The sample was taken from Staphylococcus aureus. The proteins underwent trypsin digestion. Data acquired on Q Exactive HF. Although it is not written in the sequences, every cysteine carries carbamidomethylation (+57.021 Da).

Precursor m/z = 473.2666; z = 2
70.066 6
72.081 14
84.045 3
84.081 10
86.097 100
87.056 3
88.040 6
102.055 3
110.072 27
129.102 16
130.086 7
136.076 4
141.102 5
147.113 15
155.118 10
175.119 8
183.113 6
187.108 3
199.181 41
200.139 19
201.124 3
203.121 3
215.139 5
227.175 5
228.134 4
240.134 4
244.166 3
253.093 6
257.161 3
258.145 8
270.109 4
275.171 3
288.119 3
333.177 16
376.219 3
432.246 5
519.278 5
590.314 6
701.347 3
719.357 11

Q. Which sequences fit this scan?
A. LIEASVGEK
Confidence: near certain

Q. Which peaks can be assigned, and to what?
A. 147.113 -> y1 | 333.177 -> y3 | 432.246 -> y4 | 519.278 -> y5 | 590.314 -> y6 | 719.357 -> y7 | 227.175 -> b2 | 129.102 -> y1-H2O | 130.086 -> y1-NH3 | 258.145 -> y2-H2O | 701.347 -> y7-H2O | 199.181 -> a2 | 187.108 -> SV internal | 270.109 -> EAS-H2O internal | 288.119 -> EAS internal | 72.081 -> Imm-V | 84.045 -> Imm-E-H2O | 84.081 -> Imm-K-NH3 | 86.097 -> Imm-L/I | 102.055 -> Imm-E